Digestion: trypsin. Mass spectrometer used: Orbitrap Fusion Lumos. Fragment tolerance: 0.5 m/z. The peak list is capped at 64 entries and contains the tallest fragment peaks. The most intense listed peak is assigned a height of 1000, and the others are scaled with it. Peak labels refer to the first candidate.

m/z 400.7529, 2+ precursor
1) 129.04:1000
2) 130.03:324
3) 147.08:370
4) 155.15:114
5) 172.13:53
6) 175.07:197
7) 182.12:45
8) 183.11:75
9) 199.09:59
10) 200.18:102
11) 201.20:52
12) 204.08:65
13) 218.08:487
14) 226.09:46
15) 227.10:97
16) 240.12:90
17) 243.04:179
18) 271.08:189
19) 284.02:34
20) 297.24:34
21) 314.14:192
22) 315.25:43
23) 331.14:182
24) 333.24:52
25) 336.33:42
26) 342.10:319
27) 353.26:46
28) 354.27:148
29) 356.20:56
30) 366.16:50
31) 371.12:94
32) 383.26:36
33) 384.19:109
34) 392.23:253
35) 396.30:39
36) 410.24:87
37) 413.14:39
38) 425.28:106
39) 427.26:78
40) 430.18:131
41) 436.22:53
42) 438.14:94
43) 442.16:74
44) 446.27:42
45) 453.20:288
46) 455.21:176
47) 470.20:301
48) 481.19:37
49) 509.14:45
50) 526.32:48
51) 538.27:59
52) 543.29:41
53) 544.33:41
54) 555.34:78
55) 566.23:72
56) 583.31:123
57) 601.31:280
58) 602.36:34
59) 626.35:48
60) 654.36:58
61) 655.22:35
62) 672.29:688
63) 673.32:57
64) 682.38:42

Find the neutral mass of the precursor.
799.491 Da, i.e. (m/z − 1.00728) × 2.

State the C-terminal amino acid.
Lysine (K).

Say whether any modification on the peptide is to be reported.
The answer is no.

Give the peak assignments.
147.08  y_1 +K
218.08  y_2 +A
331.14  y_3 +I
430.18  y_4 +V
601.31  y_6 +GN
672.29  y_7 +A
371.12  b_4
470.20  b_5 +V
583.31  b_6 +I
654.36  b_7 +A
129.04  y_1-H2O
314.14  y_3-NH3
182.12  b_2-H2O
183.11  b_2-NH3
240.12  b_3-NH3
453.20  b_5-NH3
566.23  b_6-NH3
172.13  a_2
555.34  a_6
626.35  a_7
602.36  y_6 M+1
673.32  y_7 M+1

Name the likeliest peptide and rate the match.
KAGNVIAK (99%)

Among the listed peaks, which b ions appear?
b4, b5, b6 and b7.

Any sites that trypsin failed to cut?
Cleavage was missed after K1, for a total of 1.